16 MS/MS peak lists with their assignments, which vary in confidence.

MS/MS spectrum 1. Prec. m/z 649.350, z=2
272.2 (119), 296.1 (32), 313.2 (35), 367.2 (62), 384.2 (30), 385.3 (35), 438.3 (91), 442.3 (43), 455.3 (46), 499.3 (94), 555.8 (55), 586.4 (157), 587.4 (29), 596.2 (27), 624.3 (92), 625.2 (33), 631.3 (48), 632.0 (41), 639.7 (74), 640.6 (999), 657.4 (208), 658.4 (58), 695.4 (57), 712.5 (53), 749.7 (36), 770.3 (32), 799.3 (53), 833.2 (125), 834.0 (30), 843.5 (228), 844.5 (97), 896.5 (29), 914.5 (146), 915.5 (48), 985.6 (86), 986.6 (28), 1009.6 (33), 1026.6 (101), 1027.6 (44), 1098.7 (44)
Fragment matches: 272.2 (y2) | 385.3 (y3) | 442.3 (y4) | 499.3 (y5) | 586.4 (y6) | 657.4 (y7) | 843.5 (y8) | 914.5 (y9) | 985.6 (y10) | 1098.7 (y11) | 313.2 (b3) | 384.2 (b4) | 455.3 (b5) | 712.5 (b7) | 1026.6 (b11) | 296.1 (b3-NH3) | 367.2 (b4-NH3) | 438.3 (b5-NH3) | 624.3 (b6-NH3) | 695.4 (b7-NH3) | 1009.6 (b11-NH3) | 640.6 (prec-H2O^2) | 587.4 (y6 13C) | 625.2 (b6-NH3 13C) | 658.4 (y7 13C) | 844.5 (y8 13C) | 915.5 (y9 13C) | 986.6 (y10 13C) | 1027.6 (b11 13C)
Likeliest peptide: QALAAWASGGLPR (confident)
Monoisotopic mass: 1296.6939 Da

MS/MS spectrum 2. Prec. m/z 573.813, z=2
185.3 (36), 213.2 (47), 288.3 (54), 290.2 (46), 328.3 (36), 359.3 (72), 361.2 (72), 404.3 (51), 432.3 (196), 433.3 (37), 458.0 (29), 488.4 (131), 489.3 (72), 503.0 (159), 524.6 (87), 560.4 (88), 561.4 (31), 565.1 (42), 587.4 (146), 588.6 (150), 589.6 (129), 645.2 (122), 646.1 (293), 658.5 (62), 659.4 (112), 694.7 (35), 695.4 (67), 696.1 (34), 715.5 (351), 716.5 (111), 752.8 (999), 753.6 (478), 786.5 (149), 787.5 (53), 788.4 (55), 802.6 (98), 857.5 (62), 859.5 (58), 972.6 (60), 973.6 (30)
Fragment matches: 288.3 (y2) | 359.3 (y3) | 488.4 (y4) | 587.4 (y5) | 658.5 (y6) | 715.5 (y7) | 786.5 (y8) | 857.5 (y9) | 503.0 (y10^2) | 290.2 (b3) | 361.2 (b4) | 432.3 (b5) | 489.3 (b6) | 560.4 (b7) | 659.4 (b8) | 788.4 (b9) | 859.5 (b10) | 972.6 (b11) | 404.3 (a5) | 565.1 (prec-H2O^2) | 433.3 (b5 13C) | 561.4 (b7 13C) | 716.5 (y7 13C) | 787.5 (y8 13C) | 973.6 (b11 13C)
Likeliest peptide: AAFAAGAVEALR (confident)
Monoisotopic mass: 1145.6193 Da

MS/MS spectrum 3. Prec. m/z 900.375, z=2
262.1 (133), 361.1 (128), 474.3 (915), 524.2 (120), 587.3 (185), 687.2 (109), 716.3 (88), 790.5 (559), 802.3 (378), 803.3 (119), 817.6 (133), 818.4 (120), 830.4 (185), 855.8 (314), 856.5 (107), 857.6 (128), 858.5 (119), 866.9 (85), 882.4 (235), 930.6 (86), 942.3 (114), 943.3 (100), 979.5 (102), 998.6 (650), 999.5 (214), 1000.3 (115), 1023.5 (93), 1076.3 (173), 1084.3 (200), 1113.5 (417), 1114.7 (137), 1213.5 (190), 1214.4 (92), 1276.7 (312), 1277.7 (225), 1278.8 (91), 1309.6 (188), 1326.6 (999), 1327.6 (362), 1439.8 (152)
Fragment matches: 262.1 (y2) | 474.3 (y4) | 587.3 (y5) | 716.3 (y6) | 830.4 (y7) | 998.6 (y9) | 1113.5 (y10) | 1276.7 (y11) | 1439.8 (y12) | 361.1 (b3) | 524.2 (b4) | 687.2 (b5) | 802.3 (b6) | 1084.3 (b9) | 1213.5 (b10) | 1326.6 (b11) | 1309.6 (b11-NH3) | 803.3 (b6 13C) | 999.5 (y9 13C) | 1114.7 (y10 13C) | 1214.4 (b10 13C) | 1277.7 (y11 13C) | 1327.6 (b11 13C)
Likeliest peptide: C[Carbamidomethyl]AEYYDPANEIPDSR (confident)
Monoisotopic mass: 1798.7468 Da

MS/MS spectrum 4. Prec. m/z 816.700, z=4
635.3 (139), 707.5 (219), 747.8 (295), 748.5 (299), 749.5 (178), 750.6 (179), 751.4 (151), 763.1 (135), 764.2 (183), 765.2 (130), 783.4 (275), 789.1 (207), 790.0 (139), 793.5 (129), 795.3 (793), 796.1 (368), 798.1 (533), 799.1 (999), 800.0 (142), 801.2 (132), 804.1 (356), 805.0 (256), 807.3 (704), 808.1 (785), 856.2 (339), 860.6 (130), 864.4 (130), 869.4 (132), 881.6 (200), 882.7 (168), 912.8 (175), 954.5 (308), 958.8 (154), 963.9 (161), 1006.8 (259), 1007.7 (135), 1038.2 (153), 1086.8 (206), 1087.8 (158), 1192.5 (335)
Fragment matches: 707.5 (y13^2) | 764.2 (y14^2) | 856.2 (y16^2) | 912.8 (y17^2) | 1006.8 (y19^2) | 1086.8 (y20^2) | 1192.5 (y22^2) | 795.3 (y22^3) | 881.6 (b10) | 869.4 (b18^2) | 783.4 (y7-H2O) | 860.6 (b18-H2O^2)
Likeliest peptide: VGKGGAIIANPNC[Carbamidomethyl]STIIALMAVTPLDRVANVK (fairly confident)
Monoisotopic mass: 3262.7894 Da

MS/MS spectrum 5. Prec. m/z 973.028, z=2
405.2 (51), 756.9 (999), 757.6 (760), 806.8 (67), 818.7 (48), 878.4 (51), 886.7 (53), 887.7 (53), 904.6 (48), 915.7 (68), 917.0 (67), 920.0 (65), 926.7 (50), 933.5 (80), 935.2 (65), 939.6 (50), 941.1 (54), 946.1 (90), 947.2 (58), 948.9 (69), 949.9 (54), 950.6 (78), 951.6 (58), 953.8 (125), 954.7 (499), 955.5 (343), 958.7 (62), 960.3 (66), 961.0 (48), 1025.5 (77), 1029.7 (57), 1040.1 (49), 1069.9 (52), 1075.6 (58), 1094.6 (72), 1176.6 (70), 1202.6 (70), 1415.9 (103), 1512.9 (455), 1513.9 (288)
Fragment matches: 1512.9 (y15) | 756.9 (y15^2) | 806.8 (y16^2) | 405.2 (a4) | 1415.9 (y14 or b13) | 1513.9 (y15 13C)
Likeliest peptide: LGYVPPAAWLEAFAAAVAK (fairly confident)
Monoisotopic mass: 1944.0509 Da

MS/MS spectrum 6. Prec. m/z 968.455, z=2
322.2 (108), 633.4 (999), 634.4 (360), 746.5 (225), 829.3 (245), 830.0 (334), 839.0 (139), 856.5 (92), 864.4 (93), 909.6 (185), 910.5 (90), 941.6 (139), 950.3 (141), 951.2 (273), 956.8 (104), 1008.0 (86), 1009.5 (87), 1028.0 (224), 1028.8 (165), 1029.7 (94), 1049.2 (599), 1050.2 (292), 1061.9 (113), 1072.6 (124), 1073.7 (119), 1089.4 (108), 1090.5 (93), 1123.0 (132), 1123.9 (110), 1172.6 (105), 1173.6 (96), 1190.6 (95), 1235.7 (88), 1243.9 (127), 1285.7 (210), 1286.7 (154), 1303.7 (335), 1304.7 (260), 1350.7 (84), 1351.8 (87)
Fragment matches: 322.2 (y2) | 633.4 (y5) | 746.5 (y6) | 909.6 (y7) | 1072.6 (y8) | 1235.7 (y9) | 1350.7 (y10) | 864.4 (b9) | 1190.6 (b11) | 1303.7 (b12) | 1009.5 (b10-H2O) | 1172.6 (b11-H2O) | 1285.7 (b12-H2O) | 634.4 (y5 13C) | 910.5 (y7 13C) | 1173.6 (b11-H2O 13C) | 1286.7 (b12-H2O 13C) | 1304.7 (b12 13C) | 1351.8 (y10 13C)
Likeliest peptide: TLDGGAADYYYIPVDFR (fairly confident)
Monoisotopic mass: 1934.9050 Da

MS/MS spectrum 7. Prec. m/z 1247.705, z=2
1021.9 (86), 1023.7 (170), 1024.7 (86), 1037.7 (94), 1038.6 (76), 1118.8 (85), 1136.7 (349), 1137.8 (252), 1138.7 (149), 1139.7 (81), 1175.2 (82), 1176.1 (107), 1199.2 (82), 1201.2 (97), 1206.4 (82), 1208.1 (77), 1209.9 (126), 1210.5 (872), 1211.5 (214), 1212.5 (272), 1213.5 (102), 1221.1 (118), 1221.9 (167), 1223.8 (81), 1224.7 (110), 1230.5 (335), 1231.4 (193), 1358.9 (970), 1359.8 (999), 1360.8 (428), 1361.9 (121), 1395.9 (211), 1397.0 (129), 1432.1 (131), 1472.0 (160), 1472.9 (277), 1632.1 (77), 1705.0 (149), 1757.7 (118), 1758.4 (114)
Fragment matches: 1358.9 (y13) | 1472.0 (y14) | 1023.7 (b10) | 1136.7 (b11) | 1118.8 (b11-H2O) | 1024.7 (b10 13C) | 1137.8 (b11 13C) | 1359.8 (y13 13C)
Likeliest peptide: LVDPVLLDSAIPIDLANALYALGK (tentative)

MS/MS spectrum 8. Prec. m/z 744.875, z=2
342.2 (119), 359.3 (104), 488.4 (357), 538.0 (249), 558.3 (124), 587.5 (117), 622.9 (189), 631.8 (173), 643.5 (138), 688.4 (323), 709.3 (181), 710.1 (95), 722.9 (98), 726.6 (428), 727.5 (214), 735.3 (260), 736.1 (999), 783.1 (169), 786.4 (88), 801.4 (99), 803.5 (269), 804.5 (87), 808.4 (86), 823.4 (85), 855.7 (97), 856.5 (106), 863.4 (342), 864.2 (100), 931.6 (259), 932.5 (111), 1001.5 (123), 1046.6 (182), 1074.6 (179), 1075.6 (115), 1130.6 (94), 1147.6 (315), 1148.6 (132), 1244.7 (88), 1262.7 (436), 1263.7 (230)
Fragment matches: 359.3 (y3) | 488.4 (y4) | 587.5 (y5) | 688.4 (y6) | 803.5 (y7) | 931.6 (y8) | 1046.6 (y9) | 1147.6 (y10) | 1262.7 (y11) | 631.8 (y11^2) | 342.2 (b3) | 558.3 (b5) | 801.4 (b7) | 1001.5 (b9) | 1130.6 (b10) | 786.4 (y7-NH3) | 1244.7 (y11-H2O) | 736.1 (prec-H2O^2) | 804.5 (y7 13C) | 932.5 (y8 13C) | 1148.6 (y10 13C) | 1263.7 (y11 13C)
Likeliest peptide: LLDTDQDTVELAR (confident)
Monoisotopic mass: 1487.7468 Da

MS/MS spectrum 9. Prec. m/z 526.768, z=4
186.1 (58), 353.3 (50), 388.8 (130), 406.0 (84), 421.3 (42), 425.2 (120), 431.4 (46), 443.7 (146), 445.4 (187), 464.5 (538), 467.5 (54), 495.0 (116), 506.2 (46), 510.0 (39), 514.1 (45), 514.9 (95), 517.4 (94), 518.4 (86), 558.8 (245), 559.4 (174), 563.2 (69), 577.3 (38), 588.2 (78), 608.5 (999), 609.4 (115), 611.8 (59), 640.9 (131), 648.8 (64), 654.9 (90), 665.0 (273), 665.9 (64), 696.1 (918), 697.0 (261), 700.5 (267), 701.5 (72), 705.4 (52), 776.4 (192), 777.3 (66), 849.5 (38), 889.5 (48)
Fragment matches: 558.8 (y11^2) | 608.5 (y12^2) | 406.0 (y12^3) | 665.0 (y13^2) | 443.7 (y13^3) | 588.2 (y17^3) | 611.8 (y18^3) | 654.9 (y19^3) | 506.2 (b5) | 577.3 (b6) | 776.4 (b8) | 388.8 (b8^2) | 889.5 (b9) | 445.4 (b9^2) | 495.0 (b10^2) | 700.5 (y14^2 or b14^2) | 777.3 (b8 13C)
Likeliest peptide: AAEAYAQAIVAQDPNSATGKK (confident)
Monoisotopic mass: 2103.0596 Da

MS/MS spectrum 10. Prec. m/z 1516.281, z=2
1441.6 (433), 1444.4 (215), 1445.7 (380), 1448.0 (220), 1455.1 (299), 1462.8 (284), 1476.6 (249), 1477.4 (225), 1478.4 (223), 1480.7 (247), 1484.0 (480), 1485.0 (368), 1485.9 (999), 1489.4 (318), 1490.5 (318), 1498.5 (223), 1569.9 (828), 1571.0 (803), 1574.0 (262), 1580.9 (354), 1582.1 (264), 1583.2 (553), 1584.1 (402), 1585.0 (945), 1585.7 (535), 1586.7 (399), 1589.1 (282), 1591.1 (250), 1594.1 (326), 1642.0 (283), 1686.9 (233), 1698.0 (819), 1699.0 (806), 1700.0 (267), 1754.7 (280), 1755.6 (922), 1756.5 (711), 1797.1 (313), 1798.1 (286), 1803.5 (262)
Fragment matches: 1569.9 (y15) | 1698.0 (y17) | 1797.1 (y18) | 1462.8 (b15) | 1571.0 (y15 13C) | 1699.0 (y17 13C) | 1798.1 (y18 13C)
Likeliest peptide: TYIGNQAAVLGFVGAPFTLATYIVEGGSSK (tentative)

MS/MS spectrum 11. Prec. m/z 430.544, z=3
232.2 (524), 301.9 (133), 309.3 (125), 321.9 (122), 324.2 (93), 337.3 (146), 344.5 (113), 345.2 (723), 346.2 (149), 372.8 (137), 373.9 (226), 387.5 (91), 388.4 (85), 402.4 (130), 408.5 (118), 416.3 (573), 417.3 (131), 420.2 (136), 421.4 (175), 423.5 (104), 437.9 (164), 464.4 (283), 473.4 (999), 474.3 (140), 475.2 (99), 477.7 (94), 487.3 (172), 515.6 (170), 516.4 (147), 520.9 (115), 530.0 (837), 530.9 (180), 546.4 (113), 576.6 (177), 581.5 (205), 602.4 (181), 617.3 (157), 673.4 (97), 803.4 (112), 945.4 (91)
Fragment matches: 232.2 (y2) | 345.2 (y3) | 416.3 (y4) | 487.3 (y5) | 602.4 (y6) | 301.9 (y6^2) | 673.4 (y7) | 337.3 (y7^2) | 372.8 (y8^2) | 408.5 (y9^2) | 581.5 (y12^2) | 546.4 (b6) | 617.3 (b7) | 309.3 (b7^2) | 803.4 (b9) | 402.4 (b9^2) | 437.9 (b10^2) | 945.4 (b11) | 473.4 (b11^2) | 530.0 (b12^2) | 464.4 (b11-H2O^2) | 520.9 (b12-H2O^2) | 417.3 (y4 13C)
Likeliest peptide: GAMSQAAADAALGR (confident)
Monoisotopic mass: 1288.6194 Da

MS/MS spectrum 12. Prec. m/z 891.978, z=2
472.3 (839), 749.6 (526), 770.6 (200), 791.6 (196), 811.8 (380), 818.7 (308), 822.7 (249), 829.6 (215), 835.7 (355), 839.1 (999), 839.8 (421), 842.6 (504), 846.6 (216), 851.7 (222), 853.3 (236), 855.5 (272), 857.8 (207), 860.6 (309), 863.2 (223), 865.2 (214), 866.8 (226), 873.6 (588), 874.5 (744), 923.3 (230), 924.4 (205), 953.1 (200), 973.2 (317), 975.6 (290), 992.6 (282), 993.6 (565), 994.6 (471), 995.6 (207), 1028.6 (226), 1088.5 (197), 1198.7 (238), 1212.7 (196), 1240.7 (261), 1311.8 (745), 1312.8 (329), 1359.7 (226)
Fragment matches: 472.3 (y4) | 860.6 (y8) | 975.6 (y9) | 835.7 (y16^2) | 1212.7 (b12) | 1311.8 (b13) | 791.6 (b8-NH3) | 1312.8 (b13 13C)
Likeliest peptide: IPVDQAALDFAAVPDKL (fairly confident)
Monoisotopic mass: 1781.9564 Da

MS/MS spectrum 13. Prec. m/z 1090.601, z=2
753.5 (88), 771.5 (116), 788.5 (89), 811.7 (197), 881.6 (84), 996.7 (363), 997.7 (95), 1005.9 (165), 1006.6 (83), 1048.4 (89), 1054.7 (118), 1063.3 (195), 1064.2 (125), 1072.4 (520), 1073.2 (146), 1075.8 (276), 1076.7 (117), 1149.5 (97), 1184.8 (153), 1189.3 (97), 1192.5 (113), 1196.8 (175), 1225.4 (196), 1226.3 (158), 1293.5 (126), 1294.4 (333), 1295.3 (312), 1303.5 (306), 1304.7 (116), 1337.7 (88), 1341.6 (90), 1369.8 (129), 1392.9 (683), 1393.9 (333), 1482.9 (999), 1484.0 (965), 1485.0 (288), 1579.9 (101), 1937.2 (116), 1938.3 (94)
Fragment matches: 811.7 (y7) | 996.7 (y9) | 1196.8 (y11) | 1392.9 (y13) | 788.5 (b7) | 1184.8 (b11) | 1369.8 (b13) | 1579.9 (b15) | 1937.2 (b18) | 771.5 (b7-NH3) | 997.7 (y9 13C) | 1393.9 (y13 13C) | 1938.3 (b18 13C)
Likeliest peptide: FLVENGQPVTVGQPIMIIKP (fairly confident)
Monoisotopic mass: 2179.2075 Da

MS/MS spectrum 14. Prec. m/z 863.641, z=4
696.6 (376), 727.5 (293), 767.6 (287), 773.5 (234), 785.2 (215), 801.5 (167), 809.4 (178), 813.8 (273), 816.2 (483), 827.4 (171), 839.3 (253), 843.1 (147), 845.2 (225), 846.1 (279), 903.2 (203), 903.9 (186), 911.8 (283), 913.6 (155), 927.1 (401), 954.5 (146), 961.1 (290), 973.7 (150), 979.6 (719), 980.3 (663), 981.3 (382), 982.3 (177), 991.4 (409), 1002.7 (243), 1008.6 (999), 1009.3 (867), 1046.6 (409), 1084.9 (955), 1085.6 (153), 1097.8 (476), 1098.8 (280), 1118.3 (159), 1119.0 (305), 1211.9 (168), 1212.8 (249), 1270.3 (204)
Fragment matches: 727.5 (y6) | 913.6 (y7) | 927.1 (y23^3) | 979.6 (y25^3) | 1046.6 (y27^3) | 1084.9 (y28^3) | 1118.3 (y29^3) | 843.1 (b16^2) | 1270.3 (b23^2) | 1008.6 (y26^3 or y8-H2O)
Likeliest peptide: VTDLSGTASAAHQQWMNHC[Carbamidomethyl]C[Carbamidomethyl]GLIWPHGFNR (fairly confident)
Monoisotopic mass: 3450.5557 Da

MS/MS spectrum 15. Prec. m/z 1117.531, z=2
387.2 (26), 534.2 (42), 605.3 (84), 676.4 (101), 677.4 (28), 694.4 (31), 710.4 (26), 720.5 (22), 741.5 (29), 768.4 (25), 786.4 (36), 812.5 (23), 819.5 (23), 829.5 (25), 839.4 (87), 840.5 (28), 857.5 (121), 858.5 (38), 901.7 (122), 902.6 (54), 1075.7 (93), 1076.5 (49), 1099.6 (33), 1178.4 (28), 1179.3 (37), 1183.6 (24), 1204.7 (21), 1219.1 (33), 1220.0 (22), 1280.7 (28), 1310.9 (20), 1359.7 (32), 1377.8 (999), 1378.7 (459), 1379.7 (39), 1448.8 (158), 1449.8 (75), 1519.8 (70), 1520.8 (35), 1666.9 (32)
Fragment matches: 1183.6 (y11) | 1280.7 (y12) | 1377.8 (y13) | 1448.8 (y14) | 1519.8 (y15) | 1666.9 (y16) | 786.4 (b7) | 857.5 (b8) | 1359.7 (y13-H2O) | 768.4 (b7-H2O) | 839.4 (b8-H2O) | 829.5 (a8) | 858.5 (b8 13C) | 1378.7 (y13 13C) | 1449.8 (y14 13C) | 1520.8 (y15 13C)
Likeliest peptide: YSFVAFAAPPSGSEDYVADIK (fairly confident)
Monoisotopic mass: 2233.0579 Da

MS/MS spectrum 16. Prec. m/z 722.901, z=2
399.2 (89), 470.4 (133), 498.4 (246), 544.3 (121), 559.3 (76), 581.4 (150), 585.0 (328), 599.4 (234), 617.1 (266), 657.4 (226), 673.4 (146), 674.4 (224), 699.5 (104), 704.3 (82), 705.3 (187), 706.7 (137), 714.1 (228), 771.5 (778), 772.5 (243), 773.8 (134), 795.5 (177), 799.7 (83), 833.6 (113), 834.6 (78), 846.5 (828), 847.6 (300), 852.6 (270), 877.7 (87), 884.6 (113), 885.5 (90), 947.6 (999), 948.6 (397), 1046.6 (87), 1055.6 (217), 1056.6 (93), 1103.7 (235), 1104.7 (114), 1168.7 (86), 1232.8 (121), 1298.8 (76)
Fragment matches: 846.5 (y7) | 947.6 (y8) | 1046.6 (y9) | 1103.7 (y10) | 1232.8 (y11) | 617.1 (y11^2) | 673.4 (y12^2) | 399.2 (b4) | 498.4 (b5) | 599.4 (b6) | 1298.8 (b12) | 581.4 (b6-H2O) | 1168.7 (b11-NH3) | 470.4 (a5) | 714.1 (prec-H2O^2) | 847.6 (y7 13C) | 948.6 (y8 13C) | 1104.7 (y10 13C)
Likeliest peptide: VLEGVTPDVQFIK (confident)
Monoisotopic mass: 1443.7973 Da

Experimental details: Organism: Chlamydomonas reinhardtii. Sample details: run type: fraction series; strain: UTEX 2337 (cell wall-less); material: whole cells; extract: nuclear extract (CelLytic PN kit); method: size exclusion fractionation (BioSep-SEC-s4000), Orbitrap Fusion; fraction: 34. The protease used was trypsin. Expect fragment mass errors of up to 0.5 m/z.